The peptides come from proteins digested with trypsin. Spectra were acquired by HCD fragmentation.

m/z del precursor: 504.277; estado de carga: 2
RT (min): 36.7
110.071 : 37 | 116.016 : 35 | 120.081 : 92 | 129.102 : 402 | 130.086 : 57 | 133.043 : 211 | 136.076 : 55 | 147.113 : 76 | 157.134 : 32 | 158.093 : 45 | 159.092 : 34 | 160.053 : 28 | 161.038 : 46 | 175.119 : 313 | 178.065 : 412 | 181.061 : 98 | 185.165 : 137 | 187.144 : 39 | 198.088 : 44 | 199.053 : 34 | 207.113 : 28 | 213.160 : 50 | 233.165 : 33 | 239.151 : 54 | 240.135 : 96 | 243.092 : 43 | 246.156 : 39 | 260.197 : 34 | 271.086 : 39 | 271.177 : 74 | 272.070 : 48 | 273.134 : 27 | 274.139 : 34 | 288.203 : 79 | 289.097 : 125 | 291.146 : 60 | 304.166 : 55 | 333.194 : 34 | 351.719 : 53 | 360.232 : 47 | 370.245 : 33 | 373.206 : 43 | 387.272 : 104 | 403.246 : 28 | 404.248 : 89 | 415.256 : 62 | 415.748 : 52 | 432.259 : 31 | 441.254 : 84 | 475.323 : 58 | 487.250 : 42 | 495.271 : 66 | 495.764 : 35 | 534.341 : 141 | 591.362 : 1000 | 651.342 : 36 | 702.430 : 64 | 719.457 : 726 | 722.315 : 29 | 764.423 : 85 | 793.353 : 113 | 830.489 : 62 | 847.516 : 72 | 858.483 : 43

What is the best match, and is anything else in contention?
- C[Carbamidomethyl]QKGFVLR, probability 99%

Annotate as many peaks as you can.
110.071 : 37 ? | 116.016 : 35 ? | 120.081 : 92 imm(F) | 129.102 : 402 ? | 130.086 : 57 ? | 133.043 : 211 a(1) | 136.076 : 55 ? | 147.113 : 76 ? | 157.134 : 32 ? | 158.093 : 45 y(1)-NH3 | 159.092 : 34 ? | 160.053 : 28 ? | 161.038 : 46 ? | 175.119 : 313 y(1) | 178.065 : 412 ? | 181.061 : 98 ? | 185.165 : 137 int VL-CO | 187.144 : 39 ? | 198.088 : 44 ? | 199.053 : 34 ? | 207.113 : 28 ? | 213.160 : 50 int VL | 233.165 : 33 ? | 239.151 : 54 ? | 240.135 : 96 ? | 243.092 : 43 ? | 246.156 : 39 ? | 260.197 : 34 ? | 271.086 : 39 b(2)-H2O | 271.177 : 74 y(2)-NH3 | 272.070 : 48 b(2)-NH3 | 273.134 : 27 ? | 274.139 : 34 ? | 288.203 : 79 y(2) | 289.097 : 125 b(2) | 291.146 : 60 ? | 304.166 : 55 int GFV | 333.194 : 34 int KGF | 351.719 : 53 y(6)-NH3++ | 360.232 : 47 y(6)++ | 370.245 : 33 y(3)-NH3 | 373.206 : 43 ? | 387.272 : 104 y(3) | 403.246 : 28 ? | 404.248 : 89 ? | 415.256 : 62 ? | 415.748 : 52 y(7)-NH3++ | 432.259 : 31 int KGFV | 441.254 : 84 ? | 475.323 : 58 ? | 487.250 : 42 ? | 495.271 : 66 prec-H2O++ | 495.764 : 35 prec-NH3++ | 534.341 : 141 y(4) | 591.362 : 1000 y(5) | 651.342 : 36 ? | 702.430 : 64 y(6)-NH3 | 719.457 : 726 y(6) | 722.315 : 29 ? | 764.423 : 85 ? | 793.353 : 113 ? | 830.489 : 62 y(7)-NH3 | 847.516 : 72 y(7) | 858.483 : 43 ?

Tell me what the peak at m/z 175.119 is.
At m/z 175.119: y(1), corresponding to the last residue (R), charge 1+.

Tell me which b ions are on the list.
b2.